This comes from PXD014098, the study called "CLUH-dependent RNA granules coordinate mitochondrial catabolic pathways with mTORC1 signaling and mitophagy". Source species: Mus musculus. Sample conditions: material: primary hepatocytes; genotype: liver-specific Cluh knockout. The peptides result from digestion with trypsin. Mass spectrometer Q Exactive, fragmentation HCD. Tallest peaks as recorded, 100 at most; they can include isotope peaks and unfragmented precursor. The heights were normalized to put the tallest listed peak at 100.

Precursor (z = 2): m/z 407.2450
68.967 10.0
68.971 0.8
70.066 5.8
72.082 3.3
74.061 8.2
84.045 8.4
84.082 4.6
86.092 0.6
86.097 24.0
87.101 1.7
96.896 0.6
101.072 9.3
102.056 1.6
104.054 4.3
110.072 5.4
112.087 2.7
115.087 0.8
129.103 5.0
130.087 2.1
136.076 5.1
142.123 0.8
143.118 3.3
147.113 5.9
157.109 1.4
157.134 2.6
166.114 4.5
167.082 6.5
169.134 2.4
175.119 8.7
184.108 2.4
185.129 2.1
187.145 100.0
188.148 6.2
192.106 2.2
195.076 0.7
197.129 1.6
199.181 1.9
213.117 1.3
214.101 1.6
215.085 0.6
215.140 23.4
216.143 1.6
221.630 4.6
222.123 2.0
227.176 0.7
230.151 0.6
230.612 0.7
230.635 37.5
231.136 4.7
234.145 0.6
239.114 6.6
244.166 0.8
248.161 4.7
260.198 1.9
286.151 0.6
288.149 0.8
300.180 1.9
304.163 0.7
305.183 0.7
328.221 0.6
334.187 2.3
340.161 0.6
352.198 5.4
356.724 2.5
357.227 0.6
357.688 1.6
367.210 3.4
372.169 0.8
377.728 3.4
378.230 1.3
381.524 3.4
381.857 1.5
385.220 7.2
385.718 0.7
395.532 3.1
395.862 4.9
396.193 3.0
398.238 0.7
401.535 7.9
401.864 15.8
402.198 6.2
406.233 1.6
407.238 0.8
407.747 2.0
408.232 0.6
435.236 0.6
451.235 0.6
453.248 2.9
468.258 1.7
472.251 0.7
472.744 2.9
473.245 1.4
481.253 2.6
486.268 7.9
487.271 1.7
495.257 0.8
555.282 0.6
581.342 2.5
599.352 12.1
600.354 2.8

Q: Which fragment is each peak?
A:
147.11 → y(1) +K
248.16 → y(2) +T
385.22 → y(3) +H
486.27 → y(4) +T
599.35 → y(5) +I
300.18 → y(5)++
356.72 → y(6)++ +L
215.14 → b(2) +TL
328.22 → b(3) +I
129.10 → y(1)-H2O
130.09 → y(1)-NH3
230.15 → y(2)-H2O
367.21 → y(3)-H2O
468.26 → y(4)-H2O
581.34 → y(5)-H2O
197.13 → b(2)-H2O
74.06 → a(1)
187.15 → a(2)
398.24 → precursor-H2O++
199.18 → internal LI-CO
227.18 → internal LI
239.11 → internal TH
334.19 → internal ITH-H2O
340.16 → internal THT
352.20 → internal ITH
453.25 → internal ITHT
84.08 → Imm-K-NH3
86.10 → Imm-L/I
110.07 → Imm-H
87.10 → Imm-L/I isotope
188.15 → a(2) isotope
216.14 → b(2) isotope
357.23 → y(6)++ isotope
487.27 → y(4) isotope
600.35 → y(5) isotope

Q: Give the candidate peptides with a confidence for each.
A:
1. TLITHTK | near certain, 99%